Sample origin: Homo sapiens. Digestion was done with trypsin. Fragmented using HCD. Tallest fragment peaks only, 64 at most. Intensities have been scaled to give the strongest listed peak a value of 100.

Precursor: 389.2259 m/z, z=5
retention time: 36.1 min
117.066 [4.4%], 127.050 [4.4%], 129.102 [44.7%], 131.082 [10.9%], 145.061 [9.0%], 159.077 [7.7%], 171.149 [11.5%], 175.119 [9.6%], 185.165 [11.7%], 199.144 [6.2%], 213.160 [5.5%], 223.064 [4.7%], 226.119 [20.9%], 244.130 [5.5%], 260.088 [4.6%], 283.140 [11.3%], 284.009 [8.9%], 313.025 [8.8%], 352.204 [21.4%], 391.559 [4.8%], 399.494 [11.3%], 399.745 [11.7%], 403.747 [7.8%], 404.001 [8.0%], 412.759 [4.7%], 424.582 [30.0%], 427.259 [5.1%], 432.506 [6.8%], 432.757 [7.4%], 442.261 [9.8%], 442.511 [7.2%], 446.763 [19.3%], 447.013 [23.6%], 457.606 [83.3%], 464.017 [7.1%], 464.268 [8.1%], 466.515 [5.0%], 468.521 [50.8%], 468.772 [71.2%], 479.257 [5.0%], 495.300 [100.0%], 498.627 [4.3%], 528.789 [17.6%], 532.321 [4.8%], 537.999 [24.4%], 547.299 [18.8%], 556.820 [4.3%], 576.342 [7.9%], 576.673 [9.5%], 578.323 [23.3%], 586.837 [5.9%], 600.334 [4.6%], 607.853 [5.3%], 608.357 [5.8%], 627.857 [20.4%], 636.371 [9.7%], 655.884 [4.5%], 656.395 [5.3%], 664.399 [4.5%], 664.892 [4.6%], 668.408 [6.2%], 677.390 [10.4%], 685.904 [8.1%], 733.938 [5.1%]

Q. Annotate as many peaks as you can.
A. int(SG-CO) (117.07), int(SG-H2O) (127.05), a(2) (131.08), int(SG) (145.06), b(2) (159.08), int(VV-CO) (171.15), y(1) (175.12), int(IV-CO) (185.17), int(VV) (199.14), int(IV) (213.16), int(DK) (244.13), int(SGD) (260.09), y(5)++ (352.20), y(9)+++ (391.56), y(10)+++ (424.58), y(11)+++ (457.61), y(7)-NH3++ (479.26), y(12)+++ (495.30), y(8)-NH3++ (528.79), y(13)+++ (538.00), y(4) (547.30), y(14)+++ (576.34), y(14)+++ isotope (576.67), y(9)-NH3++ (578.32), y(9)++ (586.84), y(10)-NH3++ (627.86), y(10)++ (636.37), y(11)-NH3++ (677.39), y(11)++ (685.90), y(12)-NH3++ (733.94)

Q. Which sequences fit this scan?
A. ASGDKIVVVVRDRPFQR
Match probability: 99%
Other contenders: none

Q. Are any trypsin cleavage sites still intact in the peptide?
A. 2, located after K5 and R11.